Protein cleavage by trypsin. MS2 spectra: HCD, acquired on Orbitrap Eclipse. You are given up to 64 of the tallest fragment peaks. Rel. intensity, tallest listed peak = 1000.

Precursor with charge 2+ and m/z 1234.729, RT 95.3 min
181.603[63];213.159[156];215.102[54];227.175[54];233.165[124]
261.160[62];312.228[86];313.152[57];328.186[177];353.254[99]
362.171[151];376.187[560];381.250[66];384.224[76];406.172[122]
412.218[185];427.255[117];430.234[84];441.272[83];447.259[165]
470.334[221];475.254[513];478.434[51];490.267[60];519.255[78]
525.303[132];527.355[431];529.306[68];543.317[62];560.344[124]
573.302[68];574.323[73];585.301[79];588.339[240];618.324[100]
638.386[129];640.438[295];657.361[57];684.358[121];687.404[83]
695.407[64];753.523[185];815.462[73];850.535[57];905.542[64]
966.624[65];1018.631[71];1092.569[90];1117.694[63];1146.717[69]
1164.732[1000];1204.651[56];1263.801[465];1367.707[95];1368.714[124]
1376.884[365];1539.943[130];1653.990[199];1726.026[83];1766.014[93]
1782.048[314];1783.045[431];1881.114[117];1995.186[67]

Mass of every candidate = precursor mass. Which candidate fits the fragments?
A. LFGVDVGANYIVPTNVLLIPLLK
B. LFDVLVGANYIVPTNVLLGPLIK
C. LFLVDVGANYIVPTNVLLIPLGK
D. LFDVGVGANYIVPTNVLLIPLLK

B = LFDVLVGANYIVPTNVLLGPLIK. In terms of matched b and y ions, the counts are 2 for A, 19 for B, 16 for C and 4 for D.

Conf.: confident, 99%
Ion assignments: int(VL) (213.159), int(DV) (215.102), int(LL) (227.175), a2 (233.165), b2 (261.160), int(VLV) (312.228), int(PTN) (313.152), int(DVL) (328.186), int(FDV) (362.171), b3 (376.187), int(LLGP) (381.250), int(GANY) (406.172), int(VPTN) (412.218), int(DVLV) (427.255), a4 (447.259), y4 (470.334), b4 (475.254), int(NYIV) (490.267), int(PTNVL) (525.303), y5 (527.355), a5 (560.344), b5 (588.339), int(PTNVLL) (638.386), y6 (640.438), b6 (687.404), y7 (753.523), b8 (815.462), y9 (966.624), b10 (1092.569), y11-H2O (1146.717), y11 (1164.732), y12 (1263.801), y13 (1376.884), y14 (1539.943), y15 (1653.990), y17 (1782.048), y17 iso1 (1783.045), y18 (1881.114)